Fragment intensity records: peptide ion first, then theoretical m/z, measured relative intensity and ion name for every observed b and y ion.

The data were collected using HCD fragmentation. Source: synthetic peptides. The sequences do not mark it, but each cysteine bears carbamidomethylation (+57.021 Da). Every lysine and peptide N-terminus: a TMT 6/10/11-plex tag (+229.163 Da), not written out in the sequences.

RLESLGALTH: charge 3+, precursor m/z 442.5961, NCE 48
156.077 999 y1
193.639 40 b1^2
257.124 50 y2
314.703 90 b3^2
358.219 100 b4^2
386.271 60 b1
414.761 40 b5^2
443.271 170 b6^2
499.355 20 b2
628.398 60 b3
715.430 50 b4
828.514 30 b5
885.536 170 b6

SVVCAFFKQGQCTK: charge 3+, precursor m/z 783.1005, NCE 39
317.202 999 b1
376.276 567 y1
416.271 972 b2
477.323 351 y2
515.339 675 b3
637.354 324 y3
654.379 162 y7^2
675.370 486 b4
699.404 297 b8^2
727.913 162 y8^2
746.407 459 b5
763.434 189 b9^2
765.413 162 y4
791.944 108 b10^2
801.447 162 y9^2
822.434 675 y5
836.966 108 y10^2
855.974 81 b11^2
893.475 405 b6
916.981 189 y11^2
935.989 54 b12^2
950.493 297 y6
966.515 135 y12^2
1016.050 54 y13^2
1040.544 162 b7

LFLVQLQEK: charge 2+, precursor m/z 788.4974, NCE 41
343.254 839 b1
376.276 430 y1
490.323 999 b2
505.318 280 y2
603.407 799 b3
633.377 300 y3
702.475 430 b4
746.461 270 y4
830.534 380 b5
874.520 200 y5
943.618 110 b6
973.588 170 y6
1071.676 50 b7
1086.672 70 y7
1200.719 30 b8
1233.740 90 y8

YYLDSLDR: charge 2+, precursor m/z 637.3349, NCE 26
175.119 729 y1
290.146 30 y2
393.234 180 b1
403.230 10 y3
490.262 979 y4
556.297 100 b2
605.289 40 y5
669.381 90 b3
718.373 70 y6
784.408 999 b4
871.440 150 b5
881.436 180 y7
984.524 100 b6
1099.551 569 b7

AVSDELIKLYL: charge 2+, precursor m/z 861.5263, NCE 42
295.165 20 y2
301.207 999 b1
400.276 470 b2
487.308 160 b3
602.335 839 b4
657.905 659 b8^2
714.447 200 b9^2
731.377 999 b5
765.507 330 y4
795.979 70 b10^2
844.461 819 b6
878.591 90 y5
957.545 440 b7
991.675 60 y6
1120.718 50 y7
1322.777 60 y9
1421.845 20 y10

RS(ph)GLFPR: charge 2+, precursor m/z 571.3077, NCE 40
175.119 999 y1
272.172 689 y2
362.191 60 b4^2
386.271 470 b1
419.240 230 y3
435.725 90 b5^2
484.252 30 b6^2
532.324 70 y4
589.346 450 y5
723.375 30 b4

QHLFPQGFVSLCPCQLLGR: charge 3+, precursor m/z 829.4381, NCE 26
175.119 50 y1
232.140 130 y2
304.690 80 b3^2
345.224 60 y3
378.224 140 b4^2
422.229 190 y7^2
490.779 210 b6^2
495.288 120 b2
502.244 170 y8^2
519.290 420 b7^2
586.367 50 y5
592.824 809 b8^2
608.372 310 b3
642.359 619 b9^2
685.875 310 b10^2
742.417 50 b11^2
755.440 999 b4
822.432 170 b12^2
843.451 899 y7
866.437 370 y15^2
939.971 60 y16^2
980.552 60 b6
1003.481 509 y8
1071.545 50 b16^2
1116.565 150 y9
1203.597 430 y10
1302.666 130 y11
1506.756 80 y13

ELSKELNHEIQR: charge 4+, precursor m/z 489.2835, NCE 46
175.119 979 y1
303.178 294 y2
341.685 157 y5^2
359.213 666 b1
416.262 823 y3
458.797 646 b4^2
472.297 372 b2
523.318 999 b5^2
545.304 803 y4
559.329 255 b3
579.860 255 b6^2
636.882 431 b7^2
682.363 196 y5
796.406 98 y6
890.504 98 b11^2
909.490 20 y7

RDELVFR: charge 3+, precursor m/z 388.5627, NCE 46
175.119 999 y1
193.639 220 b1^2
251.153 549 b2^2
315.674 509 b3^2
322.187 380 y2
372.216 40 b4^2
386.271 40 b1
421.256 290 y3
501.298 80 b2
534.340 100 y4
630.341 80 b3
663.382 50 y5
743.425 20 b4
778.409 40 y6

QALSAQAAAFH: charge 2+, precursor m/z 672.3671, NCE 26
156.077 999 y1
303.145 450 y2
358.229 60 b1
374.182 150 y3
429.266 40 b2
445.219 60 y4
516.257 30 y5
542.350 60 b3
629.382 30 b4
700.419 30 b5
828.478 40 b6
899.515 50 b7
970.552 80 b8
986.505 10 y10
1041.589 160 b9
1188.657 150 b10

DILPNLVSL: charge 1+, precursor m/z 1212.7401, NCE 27
345.197 80 b1
458.281 210 b2
571.365 999 b3
642.382 190 y6
668.418 30 b4
755.466 50 y7
782.461 120 b5
868.550 10 y8
895.545 320 b6
994.613 519 b7
1081.646 130 b8

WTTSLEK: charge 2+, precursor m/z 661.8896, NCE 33
376.276 919 y1
416.250 999 b1
505.318 370 y2
517.297 460 b2
618.345 170 b3
618.402 110 y3
705.434 340 y4
806.482 480 y5
818.461 160 b5
907.530 999 y6
947.504 340 b6